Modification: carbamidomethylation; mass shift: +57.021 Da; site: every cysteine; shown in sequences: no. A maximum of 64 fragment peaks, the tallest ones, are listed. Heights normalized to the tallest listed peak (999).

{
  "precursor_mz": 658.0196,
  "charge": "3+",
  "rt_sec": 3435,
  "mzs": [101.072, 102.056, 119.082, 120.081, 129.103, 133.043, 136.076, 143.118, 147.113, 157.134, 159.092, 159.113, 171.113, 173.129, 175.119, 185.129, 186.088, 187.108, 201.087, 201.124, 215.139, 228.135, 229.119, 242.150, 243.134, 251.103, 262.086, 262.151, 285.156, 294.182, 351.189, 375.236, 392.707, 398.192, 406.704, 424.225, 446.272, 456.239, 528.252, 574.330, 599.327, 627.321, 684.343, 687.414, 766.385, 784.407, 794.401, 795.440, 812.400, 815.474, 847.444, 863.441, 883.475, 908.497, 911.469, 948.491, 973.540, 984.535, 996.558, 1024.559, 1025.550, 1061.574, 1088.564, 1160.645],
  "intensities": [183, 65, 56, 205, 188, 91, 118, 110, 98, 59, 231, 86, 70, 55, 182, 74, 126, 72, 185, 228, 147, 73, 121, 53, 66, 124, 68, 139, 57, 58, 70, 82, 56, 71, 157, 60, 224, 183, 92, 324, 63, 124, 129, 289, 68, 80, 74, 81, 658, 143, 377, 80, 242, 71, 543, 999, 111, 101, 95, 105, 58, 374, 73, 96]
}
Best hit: ERQNVGQVITCLQALSR [0.99]
Mods: only the fixed ones | Chemical formula: C81H142N28O27S | Precursor error: +2.5 ppm | Intensity explained: 72% | Backbone bonds with an ion: 13 of 16 | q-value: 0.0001 | Protein match: Myophilin-like isoform X1 (LOC116302598, A0A6P8IMJ4) | Location: 118-134 | Termini: one end was not made by the enzyme
Explained peaks: [(101.072, "Q immonium"), (102.056, "a1"), (133.043, "C(cam) immonium"), (157.134, "AL-CO internal"), (173.129, "LS-CO internal"), (175.119, "y1"), (185.129, "AL internal"), (186.088, "GQ internal"), (201.124, "LS internal"), (215.139, "IT internal"), (228.135, "QV internal"), (242.150, "LQ internal"), (262.086, "TC internal"), (262.151, "y2"), (285.156, "VGQ internal"), (375.236, "y3"), (398.192, "b7-NH3++"), (406.704, "b7++"), (424.225, "y7++"), (446.272, "y4"), (456.239, "b8++"), (528.252, "b4"), (574.330, "y5"), (599.327, "a5"), (627.321, "b5"), (684.343, "b6"), (687.414, "y6"), (784.407, "a7"), (812.400, "b7"), (847.444, "y7"), (883.475, "a8"), (911.469, "b8"), (948.491, "y8"), (996.558, "a9"), (1024.559, "b9"), (1061.574, "y9"), (1160.645, "y10")]

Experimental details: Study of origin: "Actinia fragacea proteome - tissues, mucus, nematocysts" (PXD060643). The sample was prepared from Actinia fragacea. Sample details: extract: SDT buffer protein extract, trypsin digest. The peptides result from digestion with trypsin. Instrument and fragmentation method: Q Exactive HF, HCD.